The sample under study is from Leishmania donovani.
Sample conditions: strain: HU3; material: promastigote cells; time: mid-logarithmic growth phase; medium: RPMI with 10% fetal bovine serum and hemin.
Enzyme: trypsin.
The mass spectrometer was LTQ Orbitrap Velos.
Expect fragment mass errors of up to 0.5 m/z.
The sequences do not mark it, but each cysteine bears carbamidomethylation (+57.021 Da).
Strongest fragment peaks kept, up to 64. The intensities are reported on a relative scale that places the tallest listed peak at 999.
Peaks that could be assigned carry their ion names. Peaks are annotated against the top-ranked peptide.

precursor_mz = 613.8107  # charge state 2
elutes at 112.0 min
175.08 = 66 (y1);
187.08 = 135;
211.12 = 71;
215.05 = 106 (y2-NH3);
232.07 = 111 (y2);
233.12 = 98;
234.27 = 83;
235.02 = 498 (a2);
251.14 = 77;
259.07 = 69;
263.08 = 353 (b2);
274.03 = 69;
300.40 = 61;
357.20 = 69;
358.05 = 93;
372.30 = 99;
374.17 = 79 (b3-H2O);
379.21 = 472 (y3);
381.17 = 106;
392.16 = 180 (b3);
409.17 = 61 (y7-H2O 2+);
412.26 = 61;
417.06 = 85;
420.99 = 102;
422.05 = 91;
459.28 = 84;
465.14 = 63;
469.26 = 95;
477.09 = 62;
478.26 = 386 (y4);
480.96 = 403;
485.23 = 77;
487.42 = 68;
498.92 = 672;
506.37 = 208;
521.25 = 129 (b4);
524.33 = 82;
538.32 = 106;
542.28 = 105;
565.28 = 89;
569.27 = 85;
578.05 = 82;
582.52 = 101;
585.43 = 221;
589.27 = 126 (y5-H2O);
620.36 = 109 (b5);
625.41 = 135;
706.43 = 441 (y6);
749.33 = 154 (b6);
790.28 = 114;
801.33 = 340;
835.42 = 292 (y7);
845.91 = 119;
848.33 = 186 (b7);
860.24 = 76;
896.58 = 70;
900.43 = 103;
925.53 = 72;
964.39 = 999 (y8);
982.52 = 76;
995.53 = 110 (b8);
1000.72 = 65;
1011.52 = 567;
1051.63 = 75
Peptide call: YVEEVEVFGR
How sure: 99%
Chemical formula: C56H83N13O18 | Calculated mass: 1225.5979 Da | Precursor error: +7.3 ppm | Explained intensity: 46% | Bond coverage: 8 of 9